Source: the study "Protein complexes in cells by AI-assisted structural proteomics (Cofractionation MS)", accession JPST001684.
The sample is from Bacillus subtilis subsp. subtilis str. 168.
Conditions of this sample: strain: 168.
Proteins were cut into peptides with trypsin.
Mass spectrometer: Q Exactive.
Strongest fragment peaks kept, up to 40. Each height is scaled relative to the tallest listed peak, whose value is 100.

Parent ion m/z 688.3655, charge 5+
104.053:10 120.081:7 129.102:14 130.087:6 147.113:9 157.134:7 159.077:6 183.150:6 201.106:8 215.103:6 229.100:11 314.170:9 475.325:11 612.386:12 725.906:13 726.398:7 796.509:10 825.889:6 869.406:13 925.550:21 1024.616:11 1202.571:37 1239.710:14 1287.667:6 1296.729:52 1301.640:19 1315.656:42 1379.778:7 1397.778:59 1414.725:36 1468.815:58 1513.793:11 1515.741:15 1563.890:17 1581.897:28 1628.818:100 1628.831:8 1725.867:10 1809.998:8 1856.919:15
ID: LPSDVEEREFIVVDPMLATGGSAVEAIHSLKK
Probability: 99%
Mods: none
Theoretical neutral mass: 3436.7912 Da
Error: -0.0 ppm
Explained intensity: 91%
Bonds covered: 17 of 31
Source protein: Uracil phosphoribosyltransferase (upp, P39149)
Neutral mass: 3436.791 Da
Fragment annotation:
104.053 10 imm(M)
120.081 7 imm(F)
129.102 14 y1-H2O
130.087 6 y1-NH3
147.113 9 y1
157.134 7 ?
159.077 6 TG internal
183.150 6 a2
201.106 8 PM-CO internal
215.103 6 DV internal
229.100 11 PM internal
314.170 9 VVD internal
475.325 11 y4
612.386 12 y5
725.906 13 y15-H2O 2+
726.398 7 y15-NH3 2+
796.509 10 y7
825.889 6 ?
869.406 13 ?
925.550 21 y8
1024.616 11 y9
1202.571 37 b10
1239.710 14 y12
1287.667 6 a11
1296.729 52 y13
1301.640 19 ?
1315.656 42 b11
1379.778 7 y14-H2O
1397.778 59 y14
1414.725 36 b12
1468.815 58 y15
1513.793 11 b13
1515.741 15 ?
1563.890 17 y16-H2O
1581.897 28 y16
1628.818 100 b14
1628.831 8 ?
1725.867 10 b15
1809.998 8 y18
1856.919 15 b16